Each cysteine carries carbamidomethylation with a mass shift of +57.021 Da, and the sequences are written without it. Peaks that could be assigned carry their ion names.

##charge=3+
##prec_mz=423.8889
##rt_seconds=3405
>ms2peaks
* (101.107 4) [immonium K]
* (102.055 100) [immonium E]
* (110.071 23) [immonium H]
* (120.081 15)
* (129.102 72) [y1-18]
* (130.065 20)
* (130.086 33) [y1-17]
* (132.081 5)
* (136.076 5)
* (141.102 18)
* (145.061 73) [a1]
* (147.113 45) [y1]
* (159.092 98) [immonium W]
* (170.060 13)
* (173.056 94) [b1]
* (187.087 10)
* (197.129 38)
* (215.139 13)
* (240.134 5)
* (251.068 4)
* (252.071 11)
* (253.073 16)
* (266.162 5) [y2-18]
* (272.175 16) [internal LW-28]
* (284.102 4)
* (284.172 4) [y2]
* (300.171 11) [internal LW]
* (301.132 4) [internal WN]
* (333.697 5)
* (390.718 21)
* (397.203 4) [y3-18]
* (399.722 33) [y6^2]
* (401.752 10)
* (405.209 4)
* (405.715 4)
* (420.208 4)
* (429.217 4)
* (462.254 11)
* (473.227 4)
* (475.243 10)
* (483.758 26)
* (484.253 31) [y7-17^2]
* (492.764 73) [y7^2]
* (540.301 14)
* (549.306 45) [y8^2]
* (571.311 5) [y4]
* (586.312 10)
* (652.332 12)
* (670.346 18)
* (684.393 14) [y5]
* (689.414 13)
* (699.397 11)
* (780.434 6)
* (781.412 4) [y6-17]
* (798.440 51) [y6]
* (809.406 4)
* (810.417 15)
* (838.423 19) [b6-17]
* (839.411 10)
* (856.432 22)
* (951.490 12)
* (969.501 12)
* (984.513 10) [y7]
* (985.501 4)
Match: (carb)-ELWNLRMHK (99%)
Modified residues: carbamylation on the N-terminus
Chemical formula: C56H88N18O14S
Mass error: +0.0 ppm
Explained intensity: 66%
Backbone bonds with an ion: 7 of 8
Species: Homo sapiens
Neutral mass: 1268.645 Da

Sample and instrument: Sample origin: Homo sapiens. Sample details: strain: U2OS; treatment: hydroxyurea; time: 2 h; extract: His10-SUMO-2 conjugate purification (denaturing). The sample was digested using trypsin. Fragmentation = HCD.